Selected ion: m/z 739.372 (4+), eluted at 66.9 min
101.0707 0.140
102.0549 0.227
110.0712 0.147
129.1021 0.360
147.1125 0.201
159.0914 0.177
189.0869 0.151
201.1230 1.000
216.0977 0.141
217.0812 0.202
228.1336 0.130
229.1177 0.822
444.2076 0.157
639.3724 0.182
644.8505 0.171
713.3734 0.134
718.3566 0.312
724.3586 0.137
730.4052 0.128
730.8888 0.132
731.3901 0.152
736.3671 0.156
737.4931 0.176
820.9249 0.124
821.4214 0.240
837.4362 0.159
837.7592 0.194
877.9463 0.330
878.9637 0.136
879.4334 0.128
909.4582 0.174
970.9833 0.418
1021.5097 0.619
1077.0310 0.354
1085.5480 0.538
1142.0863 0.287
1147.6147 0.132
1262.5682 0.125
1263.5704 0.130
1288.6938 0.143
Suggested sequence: VESEGGLIQTWNSQHPELKC[+57.0215]AGVTVSK 90%
Modifications: carbamidomethylation on C20 | Elemental formula: C127H204N36O43S | Theoretical neutral mass: 2953.4604 Da | Share of listed intensity explained: 76% | Bonds covered: 12 of 26 | Residues whose order the peaks leave open: V1-E2, S3-E4, G5-L7, S13-Q14, P16-K19, C20-S26
Interpreted peaks: 201.1230: a2; 229.1177: b2; 1021.5097: y18^2; 1085.5480: y19^2; 970.9833: y17^2; 129.1021: y1-H2O; 1077.0310: y19-NH3^2; 877.9463: y16^2; 1142.0863: y20^2; 821.4214: y8; 102.0549: imm(E); 217.0812: internal ES; 147.1125: y1; 159.0914: imm(W); 909.4582: y25^3; 644.8505: y12^2; 837.4362: y23^3; 189.0869: internal ES-CO; 110.0712: imm(H); 1288.6938: y12; 216.0977: internal SQ; 101.0707: imm(Q); 713.3734: y13^2; 228.1336: internal GGL; 820.9249: y15^2

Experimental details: Recorded for this sample: material: tempeh; extract: SDS lysate, S-Trap tryptic peptides. Proteolysis was carried out with trypsin. How were the spectra acquired? On Orbitrap Exploris 480, using HCD.